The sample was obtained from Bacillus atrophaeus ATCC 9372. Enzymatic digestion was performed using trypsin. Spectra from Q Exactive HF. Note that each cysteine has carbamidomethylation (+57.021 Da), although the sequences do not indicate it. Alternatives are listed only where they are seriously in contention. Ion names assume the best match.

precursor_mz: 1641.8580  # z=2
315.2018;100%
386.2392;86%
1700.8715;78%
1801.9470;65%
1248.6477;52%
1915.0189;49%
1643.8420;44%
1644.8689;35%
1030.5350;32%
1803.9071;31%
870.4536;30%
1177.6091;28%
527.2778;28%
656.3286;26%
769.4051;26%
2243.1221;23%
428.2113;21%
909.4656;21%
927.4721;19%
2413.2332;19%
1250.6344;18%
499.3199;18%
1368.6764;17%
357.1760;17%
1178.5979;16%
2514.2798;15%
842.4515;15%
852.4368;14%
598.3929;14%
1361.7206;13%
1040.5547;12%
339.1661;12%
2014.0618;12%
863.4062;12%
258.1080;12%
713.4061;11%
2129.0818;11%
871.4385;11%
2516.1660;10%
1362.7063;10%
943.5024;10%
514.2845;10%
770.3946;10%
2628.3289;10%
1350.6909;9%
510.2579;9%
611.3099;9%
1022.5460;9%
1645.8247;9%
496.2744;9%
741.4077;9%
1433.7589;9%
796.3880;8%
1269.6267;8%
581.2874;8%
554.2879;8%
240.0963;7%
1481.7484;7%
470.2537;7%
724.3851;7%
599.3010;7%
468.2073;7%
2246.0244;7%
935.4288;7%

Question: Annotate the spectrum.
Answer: y3 (315.2018), y4 (386.2392), y17 (1700.8715), y18 (1801.9470), y12 (1248.6477), y19 (1915.0189), y16 (1643.8420), y10 (1030.5350), b8 (870.4536), y11 (1177.6091), b5 (527.2778), b6 (656.3286), b7 (769.4051), y22 (2243.1221), b4 (428.2113), b9-H2O (909.4656), b9 (927.4721), y24 (2413.2332), y5 (499.3199), b13 (1368.6764), internal-VEQ (357.1760), y23++ (1178.5979), y25 (2514.2798), y8 (842.4515), b8-H2O (852.4368), y6 (598.3929), y13 (1361.7206), b10 (1040.5547), internal-VEQ-H2O (339.1661), y20 (2014.0618), internal-EQ (258.1080), y7 (713.4061), y21 (2129.0818), y9 (943.5024), b13-H2O (1350.6909), b5-NH3 (510.2579), b10-H2O (1022.5460), a7 (741.4077), b12 (1269.6267), internal-EQ-H2O (240.0963), b14 (1481.7484)

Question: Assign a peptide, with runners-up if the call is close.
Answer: AVEQVELTGLNDVLTGPNAIAFSTEDVIAPAK (99%)

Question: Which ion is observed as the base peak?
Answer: mz=315.2018; ion=y3; description=the last 3 residues (PAK), charge 1+